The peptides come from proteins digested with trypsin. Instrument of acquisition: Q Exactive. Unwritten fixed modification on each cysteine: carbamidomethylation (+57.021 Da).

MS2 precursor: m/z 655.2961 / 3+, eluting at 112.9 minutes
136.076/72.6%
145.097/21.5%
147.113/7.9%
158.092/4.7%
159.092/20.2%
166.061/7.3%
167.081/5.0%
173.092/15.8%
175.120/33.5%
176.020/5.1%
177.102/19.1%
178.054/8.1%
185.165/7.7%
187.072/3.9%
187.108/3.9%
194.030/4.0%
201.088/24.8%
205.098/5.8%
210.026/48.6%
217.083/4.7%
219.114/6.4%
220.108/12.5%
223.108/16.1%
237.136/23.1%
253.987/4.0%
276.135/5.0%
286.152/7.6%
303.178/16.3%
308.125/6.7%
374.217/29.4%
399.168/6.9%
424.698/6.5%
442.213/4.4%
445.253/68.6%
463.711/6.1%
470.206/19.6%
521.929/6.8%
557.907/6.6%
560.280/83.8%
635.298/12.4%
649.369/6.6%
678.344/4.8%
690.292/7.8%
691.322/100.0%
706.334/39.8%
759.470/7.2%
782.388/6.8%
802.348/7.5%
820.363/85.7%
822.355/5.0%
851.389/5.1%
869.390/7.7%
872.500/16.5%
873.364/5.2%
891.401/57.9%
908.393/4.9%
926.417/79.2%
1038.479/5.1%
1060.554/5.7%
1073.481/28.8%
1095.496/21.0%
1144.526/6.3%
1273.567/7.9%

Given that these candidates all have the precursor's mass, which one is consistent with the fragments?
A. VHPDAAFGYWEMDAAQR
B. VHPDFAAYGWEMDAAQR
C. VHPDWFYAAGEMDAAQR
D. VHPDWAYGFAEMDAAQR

Option D: VHPDWAYGFAEMDAAQR. Matches (b and y ions) = 10 for A, 10 for B, 11 for C and 19 for D.

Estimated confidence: almost certain
Peaks accounted for: y6 at 691.322, y7 at 820.363, y5 at 560.280, b8 at 926.417, immonium Y at 136.076, y4 at 445.253, y8 at 891.401, b6 at 706.334, y1 at 175.120, y3 at 374.217, b9 at 1073.481, internal AE at 201.088, b2 at 237.136, y10 at 1095.496, immonium W at 159.092, internal PDWA at 470.206, internal GF-CO at 177.102, y2 at 303.178, internal AE-CO at 173.092, b5 at 635.298, b11 at 1273.567, internal PDWAYG at 690.292, b7 at 869.390, y2-NH3 at 286.152, y7-H2O at 802.348, internal PDW at 399.168, internal FA at 219.114, b10 at 1144.526, b8++ at 463.711, internal GF at 205.098, y9 at 1038.479, b7-H2O at 851.389, b15-H2O++ at 822.355, internal GFA at 276.135, y1-NH3 at 158.092, internal DA at 187.072